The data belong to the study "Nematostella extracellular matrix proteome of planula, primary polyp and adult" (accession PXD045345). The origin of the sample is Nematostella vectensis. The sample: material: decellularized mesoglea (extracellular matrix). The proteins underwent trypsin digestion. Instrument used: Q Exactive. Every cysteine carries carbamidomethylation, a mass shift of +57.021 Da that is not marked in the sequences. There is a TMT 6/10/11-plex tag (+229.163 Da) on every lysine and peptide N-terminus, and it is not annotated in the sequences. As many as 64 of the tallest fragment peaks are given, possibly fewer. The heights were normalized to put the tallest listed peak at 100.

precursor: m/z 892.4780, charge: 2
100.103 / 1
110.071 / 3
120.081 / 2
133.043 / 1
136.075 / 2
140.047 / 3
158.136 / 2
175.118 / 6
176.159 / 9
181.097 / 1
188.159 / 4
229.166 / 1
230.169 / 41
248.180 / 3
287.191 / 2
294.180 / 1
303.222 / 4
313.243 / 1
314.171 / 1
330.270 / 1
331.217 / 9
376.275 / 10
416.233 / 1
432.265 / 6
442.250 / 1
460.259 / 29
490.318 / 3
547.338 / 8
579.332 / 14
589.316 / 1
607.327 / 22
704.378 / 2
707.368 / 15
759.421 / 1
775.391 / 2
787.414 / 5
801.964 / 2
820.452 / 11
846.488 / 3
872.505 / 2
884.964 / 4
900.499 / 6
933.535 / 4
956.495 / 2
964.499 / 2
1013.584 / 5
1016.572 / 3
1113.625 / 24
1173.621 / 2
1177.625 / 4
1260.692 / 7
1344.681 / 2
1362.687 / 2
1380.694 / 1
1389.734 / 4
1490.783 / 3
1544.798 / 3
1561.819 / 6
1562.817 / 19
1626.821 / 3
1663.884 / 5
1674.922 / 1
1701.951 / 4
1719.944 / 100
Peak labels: 376.275 is y1 +K; 490.318 is y2 +N; 547.338 is y3 +G; 707.368 is y4 +C; 820.452 is y5 +I; 933.535 is y6 +I; 1177.625 is y8 +PM[Oxidation]; 589.316 is y8^2+; 331.217 is b1 +T; 460.259 is b2 +E; 607.327 is b3 +F; 704.378 is b4 +P; 964.499 is b6 +M[Oxidation]I; 1016.572 is y7-CH4SO; 1113.625 is y8-CH4SO; 1260.692 is y9-CH4SO; 1389.734 is y10-CH4SO; 442.250 is b2-H2O; 787.414 is b5-CH4SO; 900.499 is b6-CH4SO; 1013.584 is b7-CH4SO; 1173.621 is b8-CH4SO; 1344.681 is b10-CH4SO; 303.222 is a1; 432.265 is a2; 579.332 is a3; 120.081 is immonium F; 133.043 is immonium C(cam); 230.169 is cleaved tag
Peptide call: TEFPM[Oxidation]IICGNK
Chance of being right: 0.99
Alternatives: none in contention
Elemental formula: C73[13C]8H132N16[15N]2O22S2 | Precursor mass error: +0.0 ppm | Explained intensity: 54% | Bond coverage: 10 of 10 | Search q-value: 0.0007 | From protein: Small monomeric GTPase (NEMVEDRAFT_v1g187679, A7SAS1) | Position in protein: 115-125 | Organism: Nematostella vectensis | Neutral mass: 1782.941 Da | Stretches of unproven order: none